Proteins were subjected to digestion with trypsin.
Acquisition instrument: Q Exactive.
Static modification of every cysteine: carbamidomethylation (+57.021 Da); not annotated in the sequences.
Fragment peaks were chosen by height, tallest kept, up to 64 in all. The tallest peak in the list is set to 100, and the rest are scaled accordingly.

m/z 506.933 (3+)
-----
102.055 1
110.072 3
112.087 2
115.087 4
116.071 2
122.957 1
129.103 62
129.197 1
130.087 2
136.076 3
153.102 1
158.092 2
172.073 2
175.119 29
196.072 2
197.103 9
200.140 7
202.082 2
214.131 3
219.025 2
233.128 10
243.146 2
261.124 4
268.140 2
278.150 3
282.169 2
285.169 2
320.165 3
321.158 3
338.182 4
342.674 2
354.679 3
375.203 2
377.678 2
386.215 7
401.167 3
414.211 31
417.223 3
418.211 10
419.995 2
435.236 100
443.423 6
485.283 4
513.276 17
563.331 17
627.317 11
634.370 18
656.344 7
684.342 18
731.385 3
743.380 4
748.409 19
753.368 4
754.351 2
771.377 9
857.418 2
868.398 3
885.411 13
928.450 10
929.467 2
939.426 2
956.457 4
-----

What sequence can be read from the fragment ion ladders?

Neutral precursor mass: 1517.777 Da, from m/z 506.933 at charge 3+.

y ions read from the C-terminal end; the starting point is water plus a proton (19.018):
y1 175.119: +156.101 = R
y2 338.182: +163.063 = Y
y3 435.236: +97.054 = P
y4 563.331: +128.095 = K
y5 634.370: +71.039 = A
y6 748.409: +114.039 = N
From the final y ion to the full peptide (MH+): 770.38 = an unassigned stretch

b ladder, starting at 1.007 for a proton, read from the N-terminus:
b2 214.131: +213.124 = maybe G + R, or N + V; order not shown
b3 285.169: +71.038 = A
b4 414.211: +129.042 = E
b5 513.276: +99.065 = V
b6 627.317: +114.041 = N
b7 684.342: +57.025 = G
b8 771.377: +87.035 = S
b9 885.411: +114.034 = N
b10 956.457: +71.046 = A

Sequence with mass gaps: [213.124 Da]AEVNGSNAKPYR.

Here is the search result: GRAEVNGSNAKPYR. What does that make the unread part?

213.124 Da is GR, whose residues add up to 213.123.
Whole peptide: calculated 1517.770 Da, measured 1517.777.

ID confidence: firm, 99%
Assigned peaks:
- immonium E, 102.06
- immonium R-NH3, 112.09
- immonium Y, 136.08
- y1-NH3, 158.09
- internal NG, 172.07
- y1, 175.12
- b2-NH3, 197.10
- internal AK, 200.14
- internal SN, 202.08
- b2, 214.13
- internal PY-CO, 233.13
- internal PY, 261.12
- b3-NH3, 268.14
- y4^2, 282.17
- b3, 285.17
- y2-NH3, 321.16
- y2, 338.18
- b7^2, 342.67
- b8-NH3^2, 377.68
- a4, 386.22
- b4, 414.21
- y3-H2O, 417.22
- y3-NH3, 418.21
- y3, 435.24
- a5, 485.28
- b5, 513.28
- y4, 563.33
- b6, 627.32
- y5, 634.37
- a7, 656.34
- b7, 684.34
- y13^2, 731.39
- a8, 743.38
- y6, 748.41
- b8-H2O, 753.37
- b8-NH3, 754.35
- b8, 771.38
- b9-NH3, 868.40
- b9, 885.41
- b10-NH3, 939.43
- b10, 956.46